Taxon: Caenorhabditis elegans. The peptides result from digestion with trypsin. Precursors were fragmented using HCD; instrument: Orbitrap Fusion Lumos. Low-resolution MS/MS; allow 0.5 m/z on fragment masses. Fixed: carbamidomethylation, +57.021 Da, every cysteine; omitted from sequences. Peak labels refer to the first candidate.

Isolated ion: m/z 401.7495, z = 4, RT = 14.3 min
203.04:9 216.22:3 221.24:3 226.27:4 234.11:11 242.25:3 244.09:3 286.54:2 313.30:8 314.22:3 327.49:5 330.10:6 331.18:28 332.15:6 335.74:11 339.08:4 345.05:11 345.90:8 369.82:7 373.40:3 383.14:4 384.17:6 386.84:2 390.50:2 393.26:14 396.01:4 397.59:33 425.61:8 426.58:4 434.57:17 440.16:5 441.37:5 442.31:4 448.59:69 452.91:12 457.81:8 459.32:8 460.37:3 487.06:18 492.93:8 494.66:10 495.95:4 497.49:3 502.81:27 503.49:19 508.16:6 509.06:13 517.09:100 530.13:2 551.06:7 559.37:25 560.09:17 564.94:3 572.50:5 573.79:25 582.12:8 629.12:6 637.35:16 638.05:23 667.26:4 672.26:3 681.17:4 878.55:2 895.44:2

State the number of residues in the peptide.
Its length is 13 residues.

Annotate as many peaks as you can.
234.11 y2 | 331.18 y3 | 459.32 y4 | 572.50 y5 | 384.17 b3 | 895.44 b7 | 448.59 b7++ | 517.09 b8++ | 345.05 b8+++ | 573.79 b9++ | 637.35 b10++ | 457.81 b11+++ | 242.25 a2 | 397.59 parent-H2O++++ | 460.37 y4 isotope

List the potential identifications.
RINIRIEHIKPSK
Confidence: near certain, 99%

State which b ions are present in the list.
b3, b7, b8, b9, b10 and b11.

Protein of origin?
Large ribosomal subunit protein eL21 (rpl-21, P34334), residues 88 to 100.

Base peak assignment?
m/z 517.09 is identified as b8++, representing the first 8 residues (RINIRIEH), charge 2+.